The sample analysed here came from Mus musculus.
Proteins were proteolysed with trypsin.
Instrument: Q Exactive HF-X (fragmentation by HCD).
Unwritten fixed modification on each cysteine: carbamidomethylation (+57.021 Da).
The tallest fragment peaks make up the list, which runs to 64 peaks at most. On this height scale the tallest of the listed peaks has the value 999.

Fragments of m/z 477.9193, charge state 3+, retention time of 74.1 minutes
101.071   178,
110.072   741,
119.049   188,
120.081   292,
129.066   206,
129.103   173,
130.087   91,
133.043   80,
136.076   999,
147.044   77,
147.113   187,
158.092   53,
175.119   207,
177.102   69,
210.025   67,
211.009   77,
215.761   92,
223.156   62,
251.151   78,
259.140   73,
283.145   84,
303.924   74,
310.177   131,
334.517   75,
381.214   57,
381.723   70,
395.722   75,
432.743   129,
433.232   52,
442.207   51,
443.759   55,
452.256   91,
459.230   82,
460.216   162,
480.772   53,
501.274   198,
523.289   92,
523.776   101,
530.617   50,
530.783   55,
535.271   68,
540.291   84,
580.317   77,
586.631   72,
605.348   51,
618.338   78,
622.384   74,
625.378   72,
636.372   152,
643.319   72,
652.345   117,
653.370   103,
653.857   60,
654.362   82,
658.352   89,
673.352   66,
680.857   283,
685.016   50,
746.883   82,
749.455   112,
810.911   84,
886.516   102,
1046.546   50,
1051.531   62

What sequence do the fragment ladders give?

The precursor appears at m/z 477.9193 with charge 3+; its neutral mass is 1430.736 Da.

For the y series, read from the C-terminus and start from water plus a proton (19.018):
y1 147.113: +128.095 = K
y2 310.177: +163.064 = Y
y3 381.214: +71.037 = A
y4 452.256: +71.042 = A
y5 523.289: +71.033 = A
y6 636.372: +113.083 = L/I
y7 749.455: +113.083 = L/I
y8 886.516: +137.061 = H
y9 1046.546: +160.030 = C(+57.02)
Subtract the last y ion from the whole peptide (MH+): 385.20 = an open gap

Series: b; read from: N-terminus; start: a proton (1.007):
b(n) 129.066: +128.059 = a gap, perhaps Q, or A + G
b(n) 1051.531: +922.465 = an open gap
The last b ion falls 362.20 short of MH+ minus water, which corresponds to an open gap

Joining the ladders at b 129.066 and y 1046.546: 257.14 = a gap, perhaps E + K, or R + T

What the steps support is [gap 128.059][gap 257.14]CHLLAAAYK; they leave the rest open. L stands for leucine or isoleucine, which have the same mass.

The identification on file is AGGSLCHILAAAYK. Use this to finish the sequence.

128.059: AG, 128.059 by calculation
257.14: GSL, 257.138 by calculation
Peptide mass: 1430.734 Da (calculated).

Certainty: almost certain
Peak labels:
| m/z | ion |
|---|---|
| 147.11 | y1 +K |
| 310.18 | y2 +Y |
| 381.21 | y3 +A |
| 452.26 | y4 +A |
| 523.29 | y5 +A |
| 636.37 | y6 +L |
| 749.46 | y7 +I |
| 886.52 | y8 +H |
| 443.76 | y8^2 |
| 1046.55 | y9 +C |
| 523.78 | y9^2 |
| 580.32 | y10^2 +L |
| 652.35 | y12^2 +GS |
| 680.86 | y13^2 +G |
| 129.07 | b2 +AG |
| 1051.53 | b11 |
| 643.32 | b13^2 +AY |
| 129.10 | y1-H2O |
| 130.09 | y1-NH3 |
| 101.07 | a2 |
| 158.09 | a3 |
| 223.16 | internal HI-CO |
| 251.15 | internal HI |
| 110.07 | immonium H |
| 133.04 | immonium C(cam) |
| 136.08 | immonium Y |